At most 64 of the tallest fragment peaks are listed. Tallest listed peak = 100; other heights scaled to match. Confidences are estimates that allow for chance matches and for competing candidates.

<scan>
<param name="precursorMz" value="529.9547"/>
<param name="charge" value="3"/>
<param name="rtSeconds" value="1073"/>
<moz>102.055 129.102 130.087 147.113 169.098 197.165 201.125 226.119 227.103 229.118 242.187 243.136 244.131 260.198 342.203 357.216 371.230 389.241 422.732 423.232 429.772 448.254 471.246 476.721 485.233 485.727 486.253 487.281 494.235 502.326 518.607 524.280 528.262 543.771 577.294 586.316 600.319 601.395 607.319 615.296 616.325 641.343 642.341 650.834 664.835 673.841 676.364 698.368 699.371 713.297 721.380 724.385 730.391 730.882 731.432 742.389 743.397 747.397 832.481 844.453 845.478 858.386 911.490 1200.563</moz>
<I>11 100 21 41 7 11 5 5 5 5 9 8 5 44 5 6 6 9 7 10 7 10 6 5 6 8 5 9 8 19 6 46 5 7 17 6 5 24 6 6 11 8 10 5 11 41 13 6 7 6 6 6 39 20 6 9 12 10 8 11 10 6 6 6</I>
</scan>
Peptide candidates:
1) KIDEEDKEVLEIK	possible
2) KIDEEDKEVLELK	possible
Neutral mass: 1586.842 Da
Matched peaks (top candidate):
129.10: y1-H2O
524.28: precursor-NH3³⁺
260.20: y2
673.84: y11²⁺
147.11: y1
730.39: y12²⁺
601.40: y5
130.09: y1-NH3
502.33: y4
664.84: b11²⁺
102.06: E immonium
616.33: y10²⁺
487.28: y8²⁺
242.19: b2
389.24: y3
494.24: b8²⁺
485.73: b8-NH3²⁺
243.14: int LE
543.77: b9²⁺
429.77: y7²⁺
713.30: b6-NH3
615.30: b5
485.23: b8-H2O²⁺
371.23: y3-H2O
471.25: int EVLE
607.32: y10-H2O²⁺
357.22: b3
721.38: b12²⁺
201.13: int ID-CO
229.12: int ID
486.25: b4
342.20: int EVL
600.32: b10²⁺
244.13: int DK

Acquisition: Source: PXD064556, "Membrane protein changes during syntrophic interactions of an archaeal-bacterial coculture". The study's record names Nitratidesulfovibrio vulgaris str. Hildenborough and Methanococcus maripaludis S2. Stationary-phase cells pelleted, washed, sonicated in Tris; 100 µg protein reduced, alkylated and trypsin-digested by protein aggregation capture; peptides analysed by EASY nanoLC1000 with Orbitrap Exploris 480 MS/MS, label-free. Recorded for this sample: treatment: monoculture; material: whole cells; medium: CCMA medium, anaerobic, 37 °C; time: stationary phase. Proteins were cut into peptides with trypsin. The measurements used Orbitrap Exploris 480 as the mass spectrometer and HCD for fragmentation.